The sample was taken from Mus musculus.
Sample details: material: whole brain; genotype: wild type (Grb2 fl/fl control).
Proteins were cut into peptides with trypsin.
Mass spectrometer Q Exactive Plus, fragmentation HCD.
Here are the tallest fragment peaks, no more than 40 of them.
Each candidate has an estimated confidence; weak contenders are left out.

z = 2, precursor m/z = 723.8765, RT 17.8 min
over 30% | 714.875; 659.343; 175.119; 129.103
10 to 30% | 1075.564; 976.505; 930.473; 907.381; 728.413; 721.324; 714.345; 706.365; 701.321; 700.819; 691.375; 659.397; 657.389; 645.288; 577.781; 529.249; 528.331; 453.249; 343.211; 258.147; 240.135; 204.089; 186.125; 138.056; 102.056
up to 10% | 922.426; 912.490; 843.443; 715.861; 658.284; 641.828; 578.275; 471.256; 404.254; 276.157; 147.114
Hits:
- EGGKVNETEVKEK (99%)
Molecular formula: C60H103N17O24
Theoretical neutral mass: 1445.7362 Da
Backbone bonds with an ion: 7 of 12
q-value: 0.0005
Source protein: Microtubule-associated protein 2 (Map2, P20357)
Species: Mus musculus
Fragment ions: 129.10 y1-H2O | 714.88 p-H2O++ | 659.34 y12++ | 258.15 y2-H2O | 976.51 y8 | 1075.56 y9 | 714.35 b7 | 577.78 b11-NH3++ | 102.06 a1 | 453.25 b5-H2O | 471.26 b5 | 404.25 y3 | 641.83 b12-H2O++ | 276.16 y2 | 147.11 y1